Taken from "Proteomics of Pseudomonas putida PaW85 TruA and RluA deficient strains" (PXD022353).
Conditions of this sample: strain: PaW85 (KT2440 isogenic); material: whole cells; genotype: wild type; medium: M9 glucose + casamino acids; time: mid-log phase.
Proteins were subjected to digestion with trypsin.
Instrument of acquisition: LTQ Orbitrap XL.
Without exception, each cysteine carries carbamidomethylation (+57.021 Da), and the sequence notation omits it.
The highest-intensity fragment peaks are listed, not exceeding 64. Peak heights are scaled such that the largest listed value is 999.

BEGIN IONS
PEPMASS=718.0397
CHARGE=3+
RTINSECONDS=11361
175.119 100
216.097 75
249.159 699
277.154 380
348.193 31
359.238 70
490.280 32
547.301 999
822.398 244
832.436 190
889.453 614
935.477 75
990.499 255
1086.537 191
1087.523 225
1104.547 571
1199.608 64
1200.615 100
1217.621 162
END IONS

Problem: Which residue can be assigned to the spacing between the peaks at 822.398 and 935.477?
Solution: Gap 113.079: leucine or isoleucine (L/I), residue mass 113.084.

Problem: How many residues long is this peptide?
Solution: 21 residues in total.

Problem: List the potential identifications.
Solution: IYASTTNALINTGDGIGMALR (99%)

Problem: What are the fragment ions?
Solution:
y1+: 175.119
int. TN: 216.097
a2+: 249.159
b2+: 277.154
b3+: 348.193
y3+: 359.238
y4+: 490.280
y5+: 547.301
b8+: 822.398
y8+: 832.436
y9+: 889.453
b9+: 935.477
y10+: 990.499
y11-H2O+: 1086.537
y11-NH3+: 1087.523
y11+: 1104.547
y12-H2O+: 1199.608
y12-NH3+: 1200.615
y12+: 1217.621

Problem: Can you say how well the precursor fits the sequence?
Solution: The calculated value is m/z 718.0404, and the resulting error is -1.0 ppm.

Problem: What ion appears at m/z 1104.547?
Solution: It is y11+ at m/z 1104.547: the last 11 residues (NTGDGIGMALR), charge 1+.

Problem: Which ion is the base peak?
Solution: At m/z 547.301 the ion is y5+, which denotes the last 5 residues (GMALR), charge 1+.